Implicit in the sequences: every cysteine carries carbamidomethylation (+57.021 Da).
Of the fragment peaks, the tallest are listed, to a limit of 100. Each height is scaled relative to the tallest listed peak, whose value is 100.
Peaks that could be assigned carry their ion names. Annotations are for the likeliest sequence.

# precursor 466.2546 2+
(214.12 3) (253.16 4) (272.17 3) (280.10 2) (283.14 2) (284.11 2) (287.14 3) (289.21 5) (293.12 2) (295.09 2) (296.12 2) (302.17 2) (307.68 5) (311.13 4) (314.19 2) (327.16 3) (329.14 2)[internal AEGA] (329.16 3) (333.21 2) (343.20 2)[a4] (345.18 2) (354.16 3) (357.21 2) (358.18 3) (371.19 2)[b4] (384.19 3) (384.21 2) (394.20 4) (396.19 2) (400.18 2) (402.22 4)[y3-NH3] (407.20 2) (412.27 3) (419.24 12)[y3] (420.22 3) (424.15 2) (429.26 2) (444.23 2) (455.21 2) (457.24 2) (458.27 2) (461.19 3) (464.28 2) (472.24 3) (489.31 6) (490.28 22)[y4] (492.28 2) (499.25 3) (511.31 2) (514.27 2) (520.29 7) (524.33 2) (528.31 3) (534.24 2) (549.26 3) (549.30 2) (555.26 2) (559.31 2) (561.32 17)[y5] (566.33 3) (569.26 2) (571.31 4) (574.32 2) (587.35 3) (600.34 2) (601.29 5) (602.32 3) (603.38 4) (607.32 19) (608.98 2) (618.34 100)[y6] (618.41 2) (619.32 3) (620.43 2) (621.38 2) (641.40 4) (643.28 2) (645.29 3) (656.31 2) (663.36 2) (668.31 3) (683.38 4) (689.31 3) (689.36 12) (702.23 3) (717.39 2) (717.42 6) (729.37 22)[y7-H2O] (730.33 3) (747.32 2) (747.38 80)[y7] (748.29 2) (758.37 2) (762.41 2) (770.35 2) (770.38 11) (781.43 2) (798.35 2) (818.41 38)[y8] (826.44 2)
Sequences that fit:
1) LAEGAAMLR, high, 99%
Mods: none
Molecular formula: C39H70N12O12S
Share of listed intensity explained: 52%
Bonds covered: 6 of 8
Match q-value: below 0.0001
Protein match: Type-4 uracil-DNA glycosylase (CCNA_01394, A0A0H3C7U1)
Taxon: Caulobacter vibrioides
Precursor neutral mass: 930.495 Da

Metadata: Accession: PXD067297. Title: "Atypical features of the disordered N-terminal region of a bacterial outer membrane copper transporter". The analysed material came from Caulobacter vibrioides NA1000. Experimental condition: strain: NA1000; medium: PYE. Proteolysis: trypsin. Instrument of acquisition: timsTOF Pro.